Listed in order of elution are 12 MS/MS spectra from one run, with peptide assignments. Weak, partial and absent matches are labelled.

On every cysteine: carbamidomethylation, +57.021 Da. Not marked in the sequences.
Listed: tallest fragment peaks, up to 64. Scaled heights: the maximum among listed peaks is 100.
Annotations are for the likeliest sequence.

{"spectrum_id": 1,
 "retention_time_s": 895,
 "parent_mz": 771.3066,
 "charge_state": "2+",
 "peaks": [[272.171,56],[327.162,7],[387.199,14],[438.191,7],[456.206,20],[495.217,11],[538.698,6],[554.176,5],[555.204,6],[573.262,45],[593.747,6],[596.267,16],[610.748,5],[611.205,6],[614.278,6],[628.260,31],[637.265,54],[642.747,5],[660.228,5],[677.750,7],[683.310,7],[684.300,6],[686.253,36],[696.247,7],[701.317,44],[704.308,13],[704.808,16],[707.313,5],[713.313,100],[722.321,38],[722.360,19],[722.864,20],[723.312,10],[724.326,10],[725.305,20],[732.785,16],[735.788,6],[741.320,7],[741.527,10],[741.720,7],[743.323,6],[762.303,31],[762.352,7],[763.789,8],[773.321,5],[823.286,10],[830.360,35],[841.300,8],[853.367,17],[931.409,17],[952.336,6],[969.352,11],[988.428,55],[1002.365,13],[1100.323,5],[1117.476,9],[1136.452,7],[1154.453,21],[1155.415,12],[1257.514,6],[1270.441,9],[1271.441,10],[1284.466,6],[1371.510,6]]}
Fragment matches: {"y(2) +PR": 272.171, "y(3) +D": 387.199, "y(5) +GE": 573.262, "y(6) +Q": 701.317, "y(7) +E": 830.360, "y(8) +T": 931.409, "y(9) +G": 988.428, "y(10) +E": 1117.476, "y(11) +S[Phospho]": 1284.466, "y(11)++": 642.747, "y(12) +S": 1371.510, "y(12)++": 686.253, "y(13)++ +V": 735.788, "b(5)": 554.176, "b(6) +G": 611.205, "b(8) +TE": 841.300, "b(9) +Q": 969.352, "b(11) +GE": 1155.415, "b(12) +D": 1270.441, "y(6)-H2O": 683.310, "y(6)-NH3": 684.300, "y(11)-H3PO4++": 593.747, "y(12)-H3PO4++": 637.265, "b(4)-H3PO4": 327.162, "b(5)-H3PO4": 456.206, "b(7)-H3PO4": 614.278, "b(8)-H3PO4": 743.323, "b(8)-H2O": 823.286, "b(9)-NH3": 952.336, "precursor-H3PO4++": 722.321, "precursor-H2O++": 762.303, "b(12) M+1": 1271.441}
Proposed peptides:
1) AVSS[Phospho]EGTEQGEDPR [98%]
Molecular formula: C57H93N18O30P
Precursor neutral mass: 1540.599 Da

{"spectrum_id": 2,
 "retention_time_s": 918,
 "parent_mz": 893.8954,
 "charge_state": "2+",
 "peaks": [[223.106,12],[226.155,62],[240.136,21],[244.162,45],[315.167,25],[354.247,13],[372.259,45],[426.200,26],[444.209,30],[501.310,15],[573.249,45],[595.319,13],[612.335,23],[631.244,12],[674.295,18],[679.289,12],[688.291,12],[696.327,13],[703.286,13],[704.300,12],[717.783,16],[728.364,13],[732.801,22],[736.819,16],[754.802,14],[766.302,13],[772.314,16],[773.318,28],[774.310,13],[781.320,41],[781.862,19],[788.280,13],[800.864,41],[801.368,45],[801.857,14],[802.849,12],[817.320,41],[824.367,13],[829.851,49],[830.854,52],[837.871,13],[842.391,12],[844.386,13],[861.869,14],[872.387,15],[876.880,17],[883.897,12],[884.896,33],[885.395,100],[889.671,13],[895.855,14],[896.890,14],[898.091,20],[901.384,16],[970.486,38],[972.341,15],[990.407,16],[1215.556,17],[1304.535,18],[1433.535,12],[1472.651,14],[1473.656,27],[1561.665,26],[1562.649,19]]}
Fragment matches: no assignments
Proposed peptides: unassigned
Precursor neutral mass: 1785.776 Da

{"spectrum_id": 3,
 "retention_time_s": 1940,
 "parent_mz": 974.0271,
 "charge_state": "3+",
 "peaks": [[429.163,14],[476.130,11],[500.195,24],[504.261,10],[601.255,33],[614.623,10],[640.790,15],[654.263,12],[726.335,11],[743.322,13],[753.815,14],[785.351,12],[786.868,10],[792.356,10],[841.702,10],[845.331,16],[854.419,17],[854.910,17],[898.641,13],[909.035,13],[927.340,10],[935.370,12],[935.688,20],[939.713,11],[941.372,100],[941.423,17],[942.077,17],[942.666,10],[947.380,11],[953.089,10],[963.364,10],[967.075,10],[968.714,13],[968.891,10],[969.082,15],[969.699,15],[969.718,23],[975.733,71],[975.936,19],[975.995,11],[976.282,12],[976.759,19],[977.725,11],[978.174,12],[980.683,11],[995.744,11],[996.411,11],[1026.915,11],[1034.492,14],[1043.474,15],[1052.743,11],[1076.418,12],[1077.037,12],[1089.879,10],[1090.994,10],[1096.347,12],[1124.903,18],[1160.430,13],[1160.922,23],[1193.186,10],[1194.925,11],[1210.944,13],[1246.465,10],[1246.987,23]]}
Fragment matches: {"y(18)++": 1124.903, "y(19)++ +A": 1160.430, "y(20)++ +T": 1210.944, "y(21)++ +A": 1246.465, "b(4)": 429.163, "b(5) +A": 500.195, "b(6) +T": 601.255, "b(8) +AA": 743.322, "b(7)-H2O": 654.263, "precursor-H3PO4+++": 941.372, "y(19)++ M+1": 1160.922}
Proposed peptides:
1) SPDEATAADQESEDDLS[Phospho]AS[Phospho]RTS[Phospho]LER [10%]
2) SPDEATAADQES[Phospho]EDDLSAS[Phospho]RTS[Phospho]LER [5%]
3) SPDEATAADQES[Phospho]EDDLS[Phospho]ASRTS[Phospho]LER [5%]
4) SPDEATAADQES[Phospho]EDDLS[Phospho]AS[Phospho]RTSLER [5%]
Localization is not certain.
Precursor neutral mass: 2919.059 Da

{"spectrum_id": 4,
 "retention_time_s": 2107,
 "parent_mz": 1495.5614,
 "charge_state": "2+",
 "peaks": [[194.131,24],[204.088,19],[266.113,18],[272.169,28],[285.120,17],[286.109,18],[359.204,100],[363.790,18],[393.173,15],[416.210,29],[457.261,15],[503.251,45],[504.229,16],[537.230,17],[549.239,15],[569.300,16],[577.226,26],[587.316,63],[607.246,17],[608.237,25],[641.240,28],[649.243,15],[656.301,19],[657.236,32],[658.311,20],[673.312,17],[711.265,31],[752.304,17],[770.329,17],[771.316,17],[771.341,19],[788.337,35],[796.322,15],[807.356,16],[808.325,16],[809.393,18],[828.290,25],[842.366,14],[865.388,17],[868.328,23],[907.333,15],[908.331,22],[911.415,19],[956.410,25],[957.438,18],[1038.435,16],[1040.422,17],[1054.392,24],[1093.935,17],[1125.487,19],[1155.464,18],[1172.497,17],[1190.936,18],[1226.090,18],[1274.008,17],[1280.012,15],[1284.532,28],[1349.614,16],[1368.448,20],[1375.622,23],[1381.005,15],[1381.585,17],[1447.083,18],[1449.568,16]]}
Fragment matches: no assignments
Proposed peptides: none found
Precursor neutral mass: 2989.108 Da

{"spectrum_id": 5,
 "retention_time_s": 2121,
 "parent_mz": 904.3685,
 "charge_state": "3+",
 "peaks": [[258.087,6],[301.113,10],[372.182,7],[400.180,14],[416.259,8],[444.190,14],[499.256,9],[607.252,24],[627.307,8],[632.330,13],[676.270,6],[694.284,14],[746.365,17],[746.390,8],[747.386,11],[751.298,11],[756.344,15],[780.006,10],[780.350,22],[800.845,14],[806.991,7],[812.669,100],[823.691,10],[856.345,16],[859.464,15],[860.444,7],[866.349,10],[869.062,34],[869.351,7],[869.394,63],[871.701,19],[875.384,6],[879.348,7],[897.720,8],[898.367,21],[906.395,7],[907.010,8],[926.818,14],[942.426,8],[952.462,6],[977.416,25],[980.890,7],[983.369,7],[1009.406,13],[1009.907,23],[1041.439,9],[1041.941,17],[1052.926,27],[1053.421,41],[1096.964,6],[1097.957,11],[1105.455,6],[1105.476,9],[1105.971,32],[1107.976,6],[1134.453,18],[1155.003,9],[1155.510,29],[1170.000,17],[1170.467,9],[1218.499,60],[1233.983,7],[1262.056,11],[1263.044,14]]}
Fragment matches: {"y(4)": 416.259, "y(6) +SE": 632.330, "y(7) +N": 746.390, "y(8) +L": 859.464, "y(10) +S[Phospho]E": 1155.510, "y(14)++": 800.845, "y(15)++ +M": 866.349, "y(17)++ +NN[Deamidated]": 980.890, "y(18)++ +G": 1009.406, "y(19)++ +S": 1052.926, "y(20)++ +Y": 1134.453, "y(22)++ +PA": 1218.499, "y(22)+++": 812.669, "y(23)+++ +M": 856.345, "b(5)": 444.190, "b(6) +Y": 607.252, "b(7) +S": 694.284, "b(8) +G": 751.298, "b(17)++": 926.818, "b(18)++ +L": 983.369, "b(3)-H2O": 258.087, "b(7)-H2O": 676.270, "precursor-H3PO4+++": 871.701, "precursor-H2O+++": 898.367, "y(18)++ M+1": 1009.907, "y(19)++ M+1": 1053.421}
Proposed peptides:
1) GSMPAYSGNN[Deamidated]MDKSDS[Phospho]ELNSEVAAR [50%]
2) GSMPAYSGN[Deamidated]NMDKSDS[Phospho]ELNSEVAAR [40%]
Precursor neutral mass: 2710.084 Da

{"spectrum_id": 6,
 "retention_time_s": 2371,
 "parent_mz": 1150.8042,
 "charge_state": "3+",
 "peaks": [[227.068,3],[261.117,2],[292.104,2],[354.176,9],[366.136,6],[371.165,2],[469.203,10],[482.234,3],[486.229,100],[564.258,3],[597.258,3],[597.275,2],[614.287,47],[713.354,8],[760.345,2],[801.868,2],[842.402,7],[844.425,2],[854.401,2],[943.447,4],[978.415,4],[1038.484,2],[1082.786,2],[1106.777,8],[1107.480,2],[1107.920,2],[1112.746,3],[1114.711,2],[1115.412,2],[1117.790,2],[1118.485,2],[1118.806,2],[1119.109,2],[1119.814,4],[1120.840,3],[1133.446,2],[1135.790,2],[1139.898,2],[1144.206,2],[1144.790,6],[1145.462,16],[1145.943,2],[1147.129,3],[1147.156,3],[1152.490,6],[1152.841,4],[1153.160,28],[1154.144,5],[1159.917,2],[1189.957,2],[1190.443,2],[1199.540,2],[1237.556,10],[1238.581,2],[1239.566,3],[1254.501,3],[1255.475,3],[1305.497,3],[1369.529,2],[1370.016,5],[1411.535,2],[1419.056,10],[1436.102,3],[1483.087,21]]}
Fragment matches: {"y(2) +QN": 261.117, "y(4) +PQ": 486.229, "y(5) +Q": 614.287, "y(6) +V": 713.354, "y(7) +E": 842.402, "y(8) +T": 943.447, "b(5)": 564.258, "b(9)": 978.415, "b(11) +MK": 1237.556, "b(21)++": 1189.957, "b(22)++ +E": 1254.501, "b(24)++ +TE": 1369.529, "b(25)++ +V": 1419.056, "b(26)++ +Q": 1483.087, "y(3)-H2O": 371.165, "y(4)-NH3": 469.203, "y(5)-NH3": 597.258, "precursor-H2O+++": 1144.790, "QPQ internal": 354.176, "QPQQ internal": 482.234}
Proposed peptides:
1) YGTELNQGDMKPPSYDS[Phospho]DEGNETEVQPQQN [35%]
2) YGTELNQGDMKPPS[Phospho]YDSDEGNETEVQPQQN [30%]
3) YGTELNQGDMKPPSY[Phospho]DSDEGNETEVQPQQN [25%]
Localization is not certain.
Precursor neutral mass: 3449.391 Da

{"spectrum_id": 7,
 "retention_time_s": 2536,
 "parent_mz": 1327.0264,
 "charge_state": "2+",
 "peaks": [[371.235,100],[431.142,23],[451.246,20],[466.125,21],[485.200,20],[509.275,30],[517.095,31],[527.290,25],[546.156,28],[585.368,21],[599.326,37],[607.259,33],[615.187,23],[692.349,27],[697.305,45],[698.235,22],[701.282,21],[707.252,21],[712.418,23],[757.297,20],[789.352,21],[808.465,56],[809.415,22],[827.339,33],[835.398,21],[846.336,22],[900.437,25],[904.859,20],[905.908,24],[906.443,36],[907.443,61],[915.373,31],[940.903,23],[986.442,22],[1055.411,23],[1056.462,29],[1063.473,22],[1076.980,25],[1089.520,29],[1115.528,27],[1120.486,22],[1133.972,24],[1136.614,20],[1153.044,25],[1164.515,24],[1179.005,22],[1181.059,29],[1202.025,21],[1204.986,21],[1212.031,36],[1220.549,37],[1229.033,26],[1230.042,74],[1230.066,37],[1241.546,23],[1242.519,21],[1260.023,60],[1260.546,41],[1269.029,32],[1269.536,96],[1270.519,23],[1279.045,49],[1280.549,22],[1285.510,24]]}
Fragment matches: {"y(3) +PVR": 371.235, "y(8)": 906.443, "y(16)++": 904.859, "y(19)++ +DSV": 1055.411, "y(22)++ +ALD": 1204.986, "y(5)-H3PO4": 527.290, "y(5)-H2O": 607.259, "y(8)-H3PO4": 808.465, "y(21)-H3PO4++": 1120.486, "b(8)-H2O": 827.339}
Proposed peptides:
1) EDALDDSVSSSS[Phospho]VHAS[Phospho]PLASS[Phospho]PVR [45%]
2) EDALDDSVS[Phospho]SSSVHAS[Phospho]PLASS[Phospho]PVR [10%]
3) EDALDDSVSS[Phospho]SSVHAS[Phospho]PLASS[Phospho]PVR [10%]
4) EDALDDSVSSS[Phospho]SVHAS[Phospho]PLASS[Phospho]PVR [10%]
Localization is not certain.
Precursor neutral mass: 2652.038 Da

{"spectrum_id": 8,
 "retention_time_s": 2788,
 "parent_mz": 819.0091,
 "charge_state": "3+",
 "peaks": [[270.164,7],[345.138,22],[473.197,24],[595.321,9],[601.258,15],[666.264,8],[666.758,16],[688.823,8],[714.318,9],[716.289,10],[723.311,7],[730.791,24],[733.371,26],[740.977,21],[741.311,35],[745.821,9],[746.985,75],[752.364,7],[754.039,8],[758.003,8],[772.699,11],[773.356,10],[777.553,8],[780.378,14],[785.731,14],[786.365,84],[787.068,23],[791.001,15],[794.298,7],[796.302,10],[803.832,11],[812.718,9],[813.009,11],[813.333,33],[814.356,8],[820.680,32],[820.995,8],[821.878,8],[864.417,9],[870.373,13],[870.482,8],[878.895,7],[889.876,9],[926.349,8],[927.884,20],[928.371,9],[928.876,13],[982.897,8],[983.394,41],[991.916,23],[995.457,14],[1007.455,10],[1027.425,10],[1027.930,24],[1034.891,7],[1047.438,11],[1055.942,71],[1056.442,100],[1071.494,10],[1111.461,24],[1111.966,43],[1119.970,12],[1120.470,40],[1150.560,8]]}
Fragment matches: {"y(7)": 733.371, "y(8) +M": 864.417, "y(9) +M": 995.457, "y(15)++": 870.373, "y(16)++ +D": 927.884, "y(17)++ +Q": 991.916, "y(18)++ +A": 1027.425, "y(19)++ +G": 1055.942, "y(20)++ +Q": 1119.970, "y(20)+++": 746.985, "b(3) +SEQ": 345.138, "b(5) +GA": 473.197, "b(6) +Q": 601.258, "b(7) +D": 716.289, "b(12)++": 666.264, "b(13)++ +E": 730.791, "b(14)++ +M": 796.302, "b(16)++ +ME": 926.349, "y(16)-H3PO4++": 878.895, "y(17)-H2O++": 982.897, "y(19)-NH3++": 1047.438, "y(20)-NH3++": 1111.461, "b(10)-H3PO4": 983.394, "b(11)-H3PO4": 1120.470, "precursor-H2O+++": 813.009, "precursor-NH3+++": 813.333, "y(18)++ M+1": 1027.930, "y(19)++ M+1": 1056.442, "y(20)-NH3++ M+1": 1111.966}
Proposed peptides:
1) SEQGAQDS[Phospho]PTHLEMMESELAGK [80%]
2) SEQGAQDSPT[Phospho]HLEMMESELAGK [20%]
Localization is not certain.
Precursor neutral mass: 2454.005 Da

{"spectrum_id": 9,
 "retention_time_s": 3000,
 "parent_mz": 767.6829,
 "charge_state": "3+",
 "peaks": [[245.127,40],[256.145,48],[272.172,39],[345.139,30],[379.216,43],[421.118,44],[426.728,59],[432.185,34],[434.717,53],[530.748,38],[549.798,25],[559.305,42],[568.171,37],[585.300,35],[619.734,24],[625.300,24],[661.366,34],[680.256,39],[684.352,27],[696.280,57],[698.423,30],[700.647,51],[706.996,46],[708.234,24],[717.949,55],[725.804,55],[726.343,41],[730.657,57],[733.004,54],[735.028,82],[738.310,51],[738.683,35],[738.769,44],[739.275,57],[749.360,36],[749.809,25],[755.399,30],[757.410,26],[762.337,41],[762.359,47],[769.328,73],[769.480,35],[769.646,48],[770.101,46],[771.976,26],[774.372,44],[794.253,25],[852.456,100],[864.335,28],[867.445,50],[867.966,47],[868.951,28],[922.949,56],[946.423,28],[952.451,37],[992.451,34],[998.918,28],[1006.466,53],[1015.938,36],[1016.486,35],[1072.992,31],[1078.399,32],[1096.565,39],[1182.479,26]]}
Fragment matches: {"y(2) +PR": 272.172, "y(5) +SPE": 585.300, "y(6) +V": 684.352, "y(7) +A": 755.399, "y(8) +P": 852.456, "y(8)++": 426.728, "y(10) +PF": 1096.565, "y(15)++": 867.445, "b(5)": 568.171, "b(7) +PE": 794.253, "b(7)-H3PO4": 696.280, "precursor-H3PO4+++": 735.028}
Proposed peptides:
1) S[Phospho]PSESPEPWKPFPAVSPEPR [45%]
2) SPSES[Phospho]PEPWKPFPAVSPEPR [30%]
3) SPS[Phospho]ESPEPWKPFPAVSPEPR [5%]
Localization is not certain.
Precursor neutral mass: 2300.027 Da

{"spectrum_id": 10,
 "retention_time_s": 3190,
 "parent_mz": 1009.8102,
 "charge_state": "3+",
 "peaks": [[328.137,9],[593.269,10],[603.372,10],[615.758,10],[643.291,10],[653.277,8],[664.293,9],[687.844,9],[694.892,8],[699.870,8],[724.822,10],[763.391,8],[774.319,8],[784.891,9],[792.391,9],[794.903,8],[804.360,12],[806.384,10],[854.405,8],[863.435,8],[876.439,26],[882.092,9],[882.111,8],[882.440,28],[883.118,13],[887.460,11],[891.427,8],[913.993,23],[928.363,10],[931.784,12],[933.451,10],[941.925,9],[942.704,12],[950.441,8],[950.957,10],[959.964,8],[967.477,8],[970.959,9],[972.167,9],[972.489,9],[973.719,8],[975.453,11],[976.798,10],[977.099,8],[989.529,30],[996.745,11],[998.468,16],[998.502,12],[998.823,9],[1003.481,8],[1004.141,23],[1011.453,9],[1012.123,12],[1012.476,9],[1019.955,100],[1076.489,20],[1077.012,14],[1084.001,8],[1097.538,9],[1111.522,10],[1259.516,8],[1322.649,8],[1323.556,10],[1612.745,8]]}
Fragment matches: {"y(10)": 1111.522, "y(12)++ +SS": 643.291, "y(16)++": 806.384, "y(21)++": 1019.955, "y(22)++ +L": 1076.489, "y(28)+++": 931.784, "b(8)": 876.439, "b(9) +L": 989.529, "y(21)-H3PO4++": 970.959, "y(21)-NH3++": 1011.453, "b(9)-NH3": 972.489, "b(18)-NH3++": 863.435, "b(20)-NH3++": 950.441, "b(21)-H2O++": 998.502, "precursor-NH3+++": 1004.141}
Proposed peptides:
1) SFGDKDLILPN[Deamidated]GGTPAGTSSPAS[Phospho]SSSLLNR [60%]
Precursor neutral mass: 3026.409 Da

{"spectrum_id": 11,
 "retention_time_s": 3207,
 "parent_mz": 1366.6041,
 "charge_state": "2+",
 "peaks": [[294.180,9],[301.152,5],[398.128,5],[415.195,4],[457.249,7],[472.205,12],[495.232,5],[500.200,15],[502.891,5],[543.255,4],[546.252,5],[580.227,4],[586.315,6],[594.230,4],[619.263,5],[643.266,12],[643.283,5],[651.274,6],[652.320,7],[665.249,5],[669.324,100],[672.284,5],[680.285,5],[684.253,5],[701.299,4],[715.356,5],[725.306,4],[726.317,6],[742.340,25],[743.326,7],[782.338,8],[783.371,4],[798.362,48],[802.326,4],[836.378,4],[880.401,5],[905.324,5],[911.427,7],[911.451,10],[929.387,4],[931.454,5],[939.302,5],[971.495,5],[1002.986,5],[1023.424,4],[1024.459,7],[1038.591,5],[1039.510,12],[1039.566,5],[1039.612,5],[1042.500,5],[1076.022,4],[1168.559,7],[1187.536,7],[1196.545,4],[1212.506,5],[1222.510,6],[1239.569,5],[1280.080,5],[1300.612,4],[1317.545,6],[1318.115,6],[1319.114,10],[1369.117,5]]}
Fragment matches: {"y(2) +FK": 294.180, "y(3) +Y": 457.249, "y(5) +PD": 669.324, "y(6) +E": 798.362, "y(7) +L": 911.451, "y(8) +Q": 1039.510, "y(9) +E": 1168.559, "b(5)": 472.205, "b(7) +GN": 643.266, "b(8) +V": 742.340, "y(15)-H3PO4++": 911.427, "y(22)-H3PO4++": 1196.545, "b(8)-NH3": 725.306, "b(11)-H3PO4": 1024.459}
Proposed peptides:
1) IEGGN[Deamidated]GNVAT[Phospho]QQNSLEQLEPDYFK [90%]
Molecular formula: C114H175N30O46P
Precursor neutral mass: 2731.194 Da

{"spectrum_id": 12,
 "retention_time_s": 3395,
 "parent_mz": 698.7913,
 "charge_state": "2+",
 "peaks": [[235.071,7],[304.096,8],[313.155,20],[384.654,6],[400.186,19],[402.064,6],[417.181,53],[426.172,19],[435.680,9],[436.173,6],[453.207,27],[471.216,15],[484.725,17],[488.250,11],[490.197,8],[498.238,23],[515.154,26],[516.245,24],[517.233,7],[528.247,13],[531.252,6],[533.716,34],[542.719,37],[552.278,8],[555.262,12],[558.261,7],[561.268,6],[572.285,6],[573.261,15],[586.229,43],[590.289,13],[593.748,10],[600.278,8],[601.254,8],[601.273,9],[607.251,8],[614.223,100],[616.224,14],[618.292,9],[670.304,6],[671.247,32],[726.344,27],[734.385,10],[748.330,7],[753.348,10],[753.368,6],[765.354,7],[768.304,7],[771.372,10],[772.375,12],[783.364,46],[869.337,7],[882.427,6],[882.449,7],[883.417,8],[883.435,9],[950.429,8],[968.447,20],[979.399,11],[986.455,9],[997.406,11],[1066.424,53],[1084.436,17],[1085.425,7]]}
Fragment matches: {"y(2) +FF": 313.155, "y(3) +S": 400.186, "y(4) +Q": 528.247, "y(6) +PT": 726.344, "y(7) +G": 783.364, "y(8) +V": 882.427, "b(2) +M[Oxidation]S": 235.071, "b(4) +S[Phospho]L": 515.154, "b(5) +V": 614.223, "b(6) +G": 671.247, "b(7) +P": 768.304, "b(8) +T": 869.337, "b(9) +Q": 997.406, "b(10) +S": 1084.436, "y(7)-H2O": 765.354, "b(3)-H3PO4": 304.096, "b(4)-H3PO4": 417.181, "b(5)-H3PO4": 516.245, "b(6)-H3PO4": 573.261, "b(6)-CH4SO": 607.251, "b(8)-H3PO4": 771.372, "b(9)-H2O": 979.399, "b(10)-H3PO4": 986.455, "b(10)-H2O": 1066.424, "a(5)": 586.229, "PTQSF internal": 561.268}
Proposed peptides:
1) M[Oxidation]SS[Phospho]LVGPTQSFF [70%]
2) M[Oxidation]S[Phospho]SLVGPTQSFF [25%]
Localization is not certain.
Precursor neutral mass: 1395.568 Da

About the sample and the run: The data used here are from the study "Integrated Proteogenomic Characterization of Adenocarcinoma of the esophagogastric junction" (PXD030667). Organism: Homo sapiens. Proteins were cut into peptides with trypsin. Tandem mass spectra were obtained on autoflex.